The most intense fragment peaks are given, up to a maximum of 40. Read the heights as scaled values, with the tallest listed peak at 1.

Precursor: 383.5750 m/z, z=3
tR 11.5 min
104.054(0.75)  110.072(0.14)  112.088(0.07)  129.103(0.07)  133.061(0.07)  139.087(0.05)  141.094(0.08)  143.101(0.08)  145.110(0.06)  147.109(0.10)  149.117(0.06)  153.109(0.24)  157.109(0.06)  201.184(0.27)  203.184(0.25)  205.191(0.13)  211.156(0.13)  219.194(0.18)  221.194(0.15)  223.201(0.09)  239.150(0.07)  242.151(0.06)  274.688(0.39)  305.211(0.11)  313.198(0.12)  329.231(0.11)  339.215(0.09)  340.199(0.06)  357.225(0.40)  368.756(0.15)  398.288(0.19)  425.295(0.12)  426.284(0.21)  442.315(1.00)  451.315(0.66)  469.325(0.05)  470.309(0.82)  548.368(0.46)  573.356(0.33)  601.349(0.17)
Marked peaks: 451.315 y1 +K[iTRAQ8plex], 548.368 y2 +P, 274.688 y2^2+, 357.225 b3 +RVT, 470.309 b4 +I, 601.349 b5 +M, 239.150 b2-NH3, 339.215 b3-H2O, 340.199 b3-NH3, 329.231 a3, 442.315 a4, 573.356 a5, 104.054 imm M, 112.088 imm R-NH3, 305.211 cleaved tag
Candidate peptides:
* RVTIMPK[iTRAQ8plex] (good)
Modified residues: an iTRAQ 8-plex tag on K7
Precursor mass error: -1.9 ppm
Intensity explained: 64%
Backbone bonds with an ion: 4 of 6
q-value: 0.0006
Precursor neutral mass: 1147.703 Da

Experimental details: Digested with trypsin. Measurements were performed with Q Exactive as the instrument.